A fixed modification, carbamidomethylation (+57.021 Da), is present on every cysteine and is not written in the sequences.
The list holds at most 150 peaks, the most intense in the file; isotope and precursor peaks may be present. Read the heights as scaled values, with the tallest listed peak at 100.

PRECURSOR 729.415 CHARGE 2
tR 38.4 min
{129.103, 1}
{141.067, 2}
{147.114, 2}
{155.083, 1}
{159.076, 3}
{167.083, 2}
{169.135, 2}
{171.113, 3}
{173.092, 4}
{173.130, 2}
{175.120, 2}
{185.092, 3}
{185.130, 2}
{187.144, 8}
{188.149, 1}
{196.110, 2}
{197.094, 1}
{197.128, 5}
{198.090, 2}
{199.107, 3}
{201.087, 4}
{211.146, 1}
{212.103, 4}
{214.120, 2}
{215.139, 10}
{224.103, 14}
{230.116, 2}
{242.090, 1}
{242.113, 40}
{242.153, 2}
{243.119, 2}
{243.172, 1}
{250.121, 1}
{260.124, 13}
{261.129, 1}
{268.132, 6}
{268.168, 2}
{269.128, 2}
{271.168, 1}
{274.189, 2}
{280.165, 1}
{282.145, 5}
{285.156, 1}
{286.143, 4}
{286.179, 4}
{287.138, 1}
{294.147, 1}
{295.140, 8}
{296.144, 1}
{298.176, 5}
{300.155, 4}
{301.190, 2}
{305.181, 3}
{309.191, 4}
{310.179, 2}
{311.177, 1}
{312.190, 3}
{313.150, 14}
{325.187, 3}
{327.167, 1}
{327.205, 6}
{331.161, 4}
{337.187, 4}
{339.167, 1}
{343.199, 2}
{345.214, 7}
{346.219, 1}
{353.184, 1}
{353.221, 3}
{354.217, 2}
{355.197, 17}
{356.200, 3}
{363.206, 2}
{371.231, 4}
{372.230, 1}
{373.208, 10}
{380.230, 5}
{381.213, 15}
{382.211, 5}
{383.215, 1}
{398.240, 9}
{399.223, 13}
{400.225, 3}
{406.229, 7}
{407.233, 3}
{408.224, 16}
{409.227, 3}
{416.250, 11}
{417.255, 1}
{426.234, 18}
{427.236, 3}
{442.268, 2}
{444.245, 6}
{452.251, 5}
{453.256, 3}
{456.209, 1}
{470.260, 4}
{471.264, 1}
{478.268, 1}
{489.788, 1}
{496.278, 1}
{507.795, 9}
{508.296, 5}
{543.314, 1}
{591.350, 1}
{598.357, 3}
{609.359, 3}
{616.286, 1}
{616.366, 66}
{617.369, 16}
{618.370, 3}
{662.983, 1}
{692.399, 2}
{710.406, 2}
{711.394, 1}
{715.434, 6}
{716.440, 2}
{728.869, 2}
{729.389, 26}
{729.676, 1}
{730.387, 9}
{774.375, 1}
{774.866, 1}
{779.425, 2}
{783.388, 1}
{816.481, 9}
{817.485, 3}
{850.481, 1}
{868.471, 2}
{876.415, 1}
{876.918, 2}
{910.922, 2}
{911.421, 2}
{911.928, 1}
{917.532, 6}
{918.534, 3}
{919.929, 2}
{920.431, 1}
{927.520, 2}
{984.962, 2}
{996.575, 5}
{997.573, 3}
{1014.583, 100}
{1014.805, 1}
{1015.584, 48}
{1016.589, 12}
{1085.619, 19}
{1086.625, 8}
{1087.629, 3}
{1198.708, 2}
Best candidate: GTTLAPTTVPITSAK (99%)
Modifications: none
Elemental formula: C64H112N16O22
Protein match: Beta-crystallin B1 (CRYBB1, P53674)
Peptide ends: one end was not made by the enzyme
Assignments: 1014.58 y10, 616.37 y6, 1015.58 y10 13C, 242.11 b3-H2O, 1085.62 y11, 426.23 b5-H2O, 355.20 b4-H2O, 617.37 y6 13C, 399.22 PTTV internal, 260.12 b3, 1016.59 y10 13C2, 416.25 a5, 373.21 b4, 215.14 TL internal, 507.80 y10 2+, 816.48 y8, 187.14 TL-CO internal, 1086.63 y11 13C, 406.23 y4, 345.21 a4, 715.43 y7, 444.25 b5, 917.53 y9, 282.15 PTT-H2O internal, 996.58 y10-H2O, 508.30 y10 2+ 13C, 298.18 TVP internal, 197.13 VP internal, 470.26 PITSA internal, 300.16 PTT internal, 199.11 PT internal, 400.23 PTTV internal 13C, 171.11 PT-CO internal, 305.18 y3, 1087.63 y11 13C2, 598.36 y6-H2O, 997.57 y10-H2O 13C, 817.49 y8 13C, 427.24 b5-H2O 13C, 918.53 y9 13C, 609.36 PTTVPI internal, 159.08 b2, 356.20 b4-H2O 13C, 407.23 y4 13C, 618.37 y6 13C2, 312.19 PIT internal, 716.44 y7 13C, 243.12 b3-H2O 13C, 169.14 VP-CO internal, 185.13 LA internal, 1198.71 y12, 141.07 b2-H2O, 147.11 y1, 496.28 PTTVP internal, 261.13 b3 13C, 280.17 TVP-H2O internal, 417.26 a5 13C, 211.15 PI internal, 346.22 a4 13C, 471.26 PITSA internal 13C, 543.31 y11 2+, 188.15 TL-CO internal 13C, 129.10 y1-H2O

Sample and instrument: Material from Homo sapiens was analysed. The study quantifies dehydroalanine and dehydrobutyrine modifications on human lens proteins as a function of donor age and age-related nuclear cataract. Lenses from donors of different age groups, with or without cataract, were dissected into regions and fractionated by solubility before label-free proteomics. Experimental condition: material: lens fiber cells; extract: urea-insoluble fraction; lens region: cortex. Protein cleavage by trypsin. Instrument = Q Exactive; fragmentation = HCD.